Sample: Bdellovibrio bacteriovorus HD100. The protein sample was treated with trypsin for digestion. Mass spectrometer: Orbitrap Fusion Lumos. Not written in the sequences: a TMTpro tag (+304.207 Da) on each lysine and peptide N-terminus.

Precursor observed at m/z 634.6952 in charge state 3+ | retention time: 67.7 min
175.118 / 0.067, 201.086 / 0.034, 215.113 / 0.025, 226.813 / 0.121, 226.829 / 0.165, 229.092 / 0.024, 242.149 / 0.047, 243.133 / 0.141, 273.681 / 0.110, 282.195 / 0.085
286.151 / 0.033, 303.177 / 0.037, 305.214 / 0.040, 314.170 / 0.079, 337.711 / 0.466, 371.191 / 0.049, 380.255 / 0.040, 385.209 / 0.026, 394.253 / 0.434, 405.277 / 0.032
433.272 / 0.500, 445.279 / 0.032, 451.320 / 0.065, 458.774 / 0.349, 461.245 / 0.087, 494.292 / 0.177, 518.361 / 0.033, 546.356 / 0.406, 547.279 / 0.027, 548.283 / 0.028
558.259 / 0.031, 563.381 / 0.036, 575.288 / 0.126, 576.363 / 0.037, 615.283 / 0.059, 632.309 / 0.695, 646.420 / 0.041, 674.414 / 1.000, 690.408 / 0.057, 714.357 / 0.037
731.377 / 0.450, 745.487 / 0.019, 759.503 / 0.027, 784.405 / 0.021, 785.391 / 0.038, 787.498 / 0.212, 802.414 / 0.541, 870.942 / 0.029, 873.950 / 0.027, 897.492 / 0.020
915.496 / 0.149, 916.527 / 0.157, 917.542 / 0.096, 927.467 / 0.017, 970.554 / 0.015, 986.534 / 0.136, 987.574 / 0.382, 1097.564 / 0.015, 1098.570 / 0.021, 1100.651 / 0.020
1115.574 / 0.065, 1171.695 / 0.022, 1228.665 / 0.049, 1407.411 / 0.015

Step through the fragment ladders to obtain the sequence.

The neutral mass is 1901.064 Da for the 3+ precursor at m/z 634.6952.

In the y series, reading runs from the C-terminus and begins at water plus a proton (19.018):
y1 175.118: +156.100 = R
y(n) 303.177: +128.059 = a mass that would fit Q, or A + G
y(n) 461.245: +158.068 = a mass that would fit A + S, or G + T
y(n) 575.288: +114.043 = N
y(n) 632.309: +57.021 = G
y(n) 731.377: +99.068 = V
y(n) 802.414: +71.037 = A
y(n) 915.496: +113.082 = L/I
y(n) 986.534: +71.038 = A
y(n) 1115.574: +129.040 = E
y(n) 1228.665: +113.091 = L/I
Spacing between the final y ion and MH+: 673.41 = unidentified residues

b-ion ladder, read starting at the N-terminus, from a single proton (1.007):
b1 433.272: +432.265 = Q with the terminal +304.21
b2 546.356: +113.084 = L/I
b3 674.414: +128.058 = Q
b4 787.498: +113.084 = L/I
b6 987.574: +200.076 = a mass that would fit A + E, or C + P
b7 1100.651: +113.077 = L/I
b8 1171.695: +71.044 = A

That gives QLQLEALAVGN{158.068}{128.059}R; these steps do not settle the rest. Read L as L or I.

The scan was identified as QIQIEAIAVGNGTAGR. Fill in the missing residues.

158.068 = GT (calculated 158.069)
128.059 = AG (calculated 128.059)
Peptide mass: 1901.066 Da (calculated).

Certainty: 99%
Annotation: 175.118 is y1+, 201.086 is internal EA, 215.113 is y2-NH3+, 229.092 is internal GNG, 242.149 is internal IQ, 243.133 is internal IE, 286.151 is y3-NH3+, 303.177 is y3+, 305.214 is intact tag, 314.170 is internal IEA, 371.191 is internal QIE, 385.209 is internal EAIA, 405.277 is a1+, 433.272 is b1+, 461.245 is y5+, 518.361 is a2+, 546.356 is b2+, 558.259 is y6-NH3+, 575.288 is y6+, 615.283 is y7-NH3+, 632.309 is y7+, 646.420 is a3+, 674.414 is b3+, 714.357 is y8-NH3+, 731.377 is y8+, 759.503 is a4+, 784.405 is y9-H2O+, 785.391 is y9-NH3+, 787.498 is b4+, 802.414 is y9+, 897.492 is y10-H2O+, 915.496 is y10+, 970.554 is b6-NH3+, 986.534 is y11+, 987.574 is b6+, 1097.564 is y12-H2O+, 1100.651 is b7+, 1115.574 is y12+, 1171.695 is b8+, 1228.665 is y13+